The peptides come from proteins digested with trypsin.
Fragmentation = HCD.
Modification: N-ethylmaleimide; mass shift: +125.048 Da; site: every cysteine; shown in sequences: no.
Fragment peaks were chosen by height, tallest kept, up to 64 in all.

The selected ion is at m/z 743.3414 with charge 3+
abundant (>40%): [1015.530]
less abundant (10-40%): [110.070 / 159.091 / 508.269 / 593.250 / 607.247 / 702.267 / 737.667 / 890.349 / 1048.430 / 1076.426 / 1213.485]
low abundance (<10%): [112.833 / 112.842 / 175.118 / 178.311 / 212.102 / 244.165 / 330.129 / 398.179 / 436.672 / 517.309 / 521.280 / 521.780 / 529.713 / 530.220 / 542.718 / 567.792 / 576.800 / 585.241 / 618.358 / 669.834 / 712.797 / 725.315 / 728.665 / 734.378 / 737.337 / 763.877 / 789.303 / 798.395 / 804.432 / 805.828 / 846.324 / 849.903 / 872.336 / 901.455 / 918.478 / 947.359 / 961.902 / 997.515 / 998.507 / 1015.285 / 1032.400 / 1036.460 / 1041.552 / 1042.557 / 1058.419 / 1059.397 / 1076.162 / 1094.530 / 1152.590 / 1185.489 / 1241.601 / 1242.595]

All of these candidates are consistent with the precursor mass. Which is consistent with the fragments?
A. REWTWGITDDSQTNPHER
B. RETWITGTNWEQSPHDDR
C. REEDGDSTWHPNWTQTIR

Candidate C, REEDGDSTWHPNWTQTIR. Looking at matched b and y ions, we get 2 for A, 3 for B and 22 for C.

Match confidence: 0.99
Marked peaks:
1015.530  y8
1076.426  b9
110.070  imm. H
607.247  b10²⁺
508.269  y8²⁺
1213.485  b10
737.667  prec-NH3³⁺
890.349  b8
159.091  imm. W
1048.430  a9
702.267  b6
918.478  y7
530.220  b4
804.432  y6
576.800  y9²⁺
763.877  y12²⁺
849.903  y14²⁺
737.337  prec-H2O³⁺
618.358  y5
1152.590  y9
567.792  y9-H2O²⁺
175.118  y1
872.336  b8-H2O
712.797  b12²⁺
1058.419  b9-H2O
1185.489  a10
998.507  y8-NH3
1036.460  y17²⁺
212.102  internal PN
805.828  b13²⁺
669.834  y10²⁺
789.303  b7
901.455  y7-NH3
436.672  b8-H2O²⁺
1059.397  b9-NH3
517.309  y4
529.713  b9-H2O²⁺
961.902  b16-H2O²⁺
997.515  y8-H2O